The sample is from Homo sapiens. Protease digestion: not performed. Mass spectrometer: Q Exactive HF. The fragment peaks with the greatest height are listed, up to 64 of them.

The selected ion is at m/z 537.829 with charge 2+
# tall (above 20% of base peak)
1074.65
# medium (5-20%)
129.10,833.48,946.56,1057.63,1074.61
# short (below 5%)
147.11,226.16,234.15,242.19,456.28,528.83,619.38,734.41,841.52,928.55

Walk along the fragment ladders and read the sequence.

The precursor has m/z 537.829 and charge 2+, which gives a neutral mass of 1073.643 Da.

The y-ion series, read from the C-terminus, with a start of 19.018 (water plus a proton):
y1 147.11: +128.09 = K
y2 234.15: +87.04 = S
y? 619.38: +385.23 = a gap, left open
y? 734.41: +115.03 = D
y? 833.48: +99.07 = V
y? 946.56: +113.08 = L/I
Last y ion to whole peptide (MH+): 128.09 = K

The b series is read from the N-terminus and starts from a proton (1.007):
b2 242.19: +241.18 = a gap (could be K + L/I, in either order)
b4 456.28: +214.09 = a gap (could be D + V, in either order)
b? 841.52: +385.24 = a gap, left open
b? 928.55: +87.03 = S
Last b -> MH+ - H2O (whole peptide): 128.09 = K

Combined: KLVD(385.24 Da)SK. These steps give only the mass of each gap. I and L are not distinguished.

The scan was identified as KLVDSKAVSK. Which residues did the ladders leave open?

The gap of 385.24 is SKAV, calculated 385.233.
Its calculated mass is 1073.644 Da, and the precursor gives 1073.643.

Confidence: very likely
Runners-up: KIVDKEKSK [long shot]
Assignments (top candidate):
147.11,y1
234.15,y2
619.38,y6
734.41,y7
833.48,y8
946.56,y9
242.19,b2
456.28,b4
841.52,b8
928.55,b9
129.10,y1-H2O
528.83,p-H2O++
1074.65,p